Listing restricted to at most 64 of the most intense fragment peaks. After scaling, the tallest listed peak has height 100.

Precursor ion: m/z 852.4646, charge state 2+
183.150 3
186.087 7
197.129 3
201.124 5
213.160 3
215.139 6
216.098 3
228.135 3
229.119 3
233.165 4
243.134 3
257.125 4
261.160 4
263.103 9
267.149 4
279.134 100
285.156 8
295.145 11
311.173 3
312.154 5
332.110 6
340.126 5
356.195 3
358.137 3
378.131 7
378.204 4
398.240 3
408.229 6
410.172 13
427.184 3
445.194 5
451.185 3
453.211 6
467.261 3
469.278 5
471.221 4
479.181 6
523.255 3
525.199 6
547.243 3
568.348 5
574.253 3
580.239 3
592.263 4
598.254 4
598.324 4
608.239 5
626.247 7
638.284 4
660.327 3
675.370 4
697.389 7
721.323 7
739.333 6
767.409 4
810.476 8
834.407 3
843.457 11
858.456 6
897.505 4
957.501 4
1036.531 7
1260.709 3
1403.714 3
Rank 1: GQVLAVEISTSQIVPY
Confidence: 0.99
Formula: C77H126N18O25 | Calculated monoisotopic mass: 1702.9142 Da | Protein match: Clathrin heavy chain (CHC1, P22137) | Location: 328-343 | Taxon: Saccharomyces cerevisiae | Cleavage: one end was not made by the enzyme | Order not shown by the fragments: G1-Q2, T10-I13, P15-Y16
Fragment matches: 279.134 y(2) | 378.204 y(3) | 186.087 b(2) | 285.156 b(3) | 398.240 b(4) | 469.278 b(5) | 568.348 b(6) | 697.389 b(7) | 810.476 b(8) | 897.505 b(9) | 267.149 b(3)-H2O | 843.457 precursor-H2O 2+ | 197.129 int VP | 201.124 int IS | 213.160 int VL | 215.139 int EI-CO | 216.098 int SQ | 228.135 int QV | 229.119 int VE | 243.134 int EI

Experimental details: The biological material was derived from Saccharomyces cerevisiae. Sample details: material: affinity pull-down eluate. Digestion was done with trypsin. Run on Orbitrap Fusion Lumos. Fragment peaks have been charge-reduced to 1+ wherever their charge could be determined.